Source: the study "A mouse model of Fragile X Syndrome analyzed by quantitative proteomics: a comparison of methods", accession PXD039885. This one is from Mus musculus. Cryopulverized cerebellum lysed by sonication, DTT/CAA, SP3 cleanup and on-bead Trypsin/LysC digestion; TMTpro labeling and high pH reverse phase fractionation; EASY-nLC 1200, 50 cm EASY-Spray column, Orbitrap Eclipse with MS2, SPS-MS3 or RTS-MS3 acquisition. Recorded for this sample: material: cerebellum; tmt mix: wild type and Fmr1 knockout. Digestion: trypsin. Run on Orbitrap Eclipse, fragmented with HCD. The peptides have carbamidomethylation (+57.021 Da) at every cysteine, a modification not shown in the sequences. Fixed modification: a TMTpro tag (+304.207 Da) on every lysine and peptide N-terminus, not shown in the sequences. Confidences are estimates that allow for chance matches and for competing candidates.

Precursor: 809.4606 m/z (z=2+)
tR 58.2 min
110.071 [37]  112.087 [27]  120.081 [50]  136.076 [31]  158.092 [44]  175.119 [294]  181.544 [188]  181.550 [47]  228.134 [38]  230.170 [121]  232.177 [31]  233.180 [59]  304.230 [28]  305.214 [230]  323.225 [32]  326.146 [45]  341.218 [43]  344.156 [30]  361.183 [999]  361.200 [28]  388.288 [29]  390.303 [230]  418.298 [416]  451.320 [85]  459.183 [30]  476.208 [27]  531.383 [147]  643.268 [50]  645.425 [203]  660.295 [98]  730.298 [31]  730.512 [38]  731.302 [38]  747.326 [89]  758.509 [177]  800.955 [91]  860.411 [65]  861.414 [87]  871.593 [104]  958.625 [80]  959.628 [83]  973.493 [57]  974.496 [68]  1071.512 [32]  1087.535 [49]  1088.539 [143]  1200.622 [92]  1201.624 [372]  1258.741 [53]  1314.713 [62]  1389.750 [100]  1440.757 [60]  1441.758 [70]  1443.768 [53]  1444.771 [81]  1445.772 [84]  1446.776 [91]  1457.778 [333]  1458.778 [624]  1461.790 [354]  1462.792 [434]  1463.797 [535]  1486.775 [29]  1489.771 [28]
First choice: ILNLLSPSDGER
Estimated confidence: 99%
Elemental formula: C64[13C]7H121N17[15N]2O23 | Matched intensity: 46% | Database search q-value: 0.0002 | Protein: General transcription factor IIIC, polypeptide 3 (Gtf3c3, Q3TMP1) | Location: 273-284 | Neutral mass: 1616.907 Da
Fragment matches:
  175.119 y1 +R
  361.183 y3 +GE
  476.208 y4 +D
  660.295 y6 +PS
  747.326 y7 +S
  860.411 y8 +L
  973.493 y9 +L
  1087.535 y10 +N
  1200.622 y11 +L
  418.298 b1 +I
  531.383 b2 +L
  645.425 b3 +N
  758.509 b4 +L
  871.593 b5 +L
  958.625 b6 +S
  158.092 y1-NH3
  344.156 y3-NH3
  459.183 y4-NH3
  643.268 y6-NH3
  730.298 y7-NH3
  390.303 a1
  730.512 a4
  228.134 int. LN
  341.218 int. LNL
  112.087 imm. R-NH3
  305.214 whole tag
  959.628 b6 isotope
  974.496 y9 isotope